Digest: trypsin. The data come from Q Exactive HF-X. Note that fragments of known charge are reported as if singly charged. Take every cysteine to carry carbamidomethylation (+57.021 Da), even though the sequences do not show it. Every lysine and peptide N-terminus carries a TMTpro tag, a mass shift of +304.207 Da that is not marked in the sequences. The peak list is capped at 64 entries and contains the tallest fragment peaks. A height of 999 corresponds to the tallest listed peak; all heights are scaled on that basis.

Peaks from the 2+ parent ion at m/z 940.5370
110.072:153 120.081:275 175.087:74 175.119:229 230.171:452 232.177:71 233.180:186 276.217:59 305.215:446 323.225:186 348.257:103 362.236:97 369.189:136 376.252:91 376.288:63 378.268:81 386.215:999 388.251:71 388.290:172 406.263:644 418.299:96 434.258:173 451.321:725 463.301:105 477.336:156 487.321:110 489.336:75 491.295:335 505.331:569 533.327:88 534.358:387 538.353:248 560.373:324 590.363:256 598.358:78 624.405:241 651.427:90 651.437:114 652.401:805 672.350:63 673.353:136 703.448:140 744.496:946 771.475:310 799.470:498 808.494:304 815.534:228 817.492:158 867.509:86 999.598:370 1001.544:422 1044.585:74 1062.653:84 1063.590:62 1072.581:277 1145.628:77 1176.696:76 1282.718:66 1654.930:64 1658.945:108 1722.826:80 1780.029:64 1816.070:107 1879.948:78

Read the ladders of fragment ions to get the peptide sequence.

Since the precursor at m/z 940.5370 has charge 2+, its neutral mass is 1879.059 Da.

y fragments, read from the C-terminus, starting with one water and one proton (19.018):
y1 451.321: +432.303 = K(+304.21)
y2 598.358: +147.037 = M(+15.99)
y4 808.494: +210.136 = possibly L/I + P
Delta mass, final y ion to intact peptide (MH+): 1071.57 = an open gap

Take a proton (1.007) as the start and read the b series from the N-terminus:
b1 406.263: +405.256 = T with the terminal +304.21
b2 505.331: +99.068 = V
b3 652.401: +147.070 = F
b4 799.470: +147.069 = F
b? 1001.544: +202.074 = possibly A + M, or D + S
b? 1072.581: +71.037 = A
b? 1282.718: +210.137 = possibly L/I + P
Last b -> MH+ - H2O (whole peptide): 579.34 = possibly K(+304.21) + M(+15.99)

These steps get as far as TVFF(202.074 Da)A(210.137 Da)M[Oxidation]K, leaving the gaps open.

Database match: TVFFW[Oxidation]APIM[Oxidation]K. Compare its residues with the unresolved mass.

Gap 202.074 -> W[Oxidation] (202.074)
Gap 210.137 -> PI (210.137)
Whole peptide: calculated 1879.056 Da, measured 1879.059.

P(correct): 0.90
Peak identities: 744.496 y4-64; 652.401 b3; 451.321 y1; 406.263 b1; 505.331 b2; 799.470 b4; 305.215 whole tag; 1001.544 b5; 534.358 y2-64; 771.475 a4; 808.494 y4; 1072.581 b6; 120.081 F immonium; 624.405 a3; 815.534 y5-64; 477.336 a2; 487.321 b2-18; 378.268 a1; 598.358 y2; 1044.585 a6; 1282.718 b8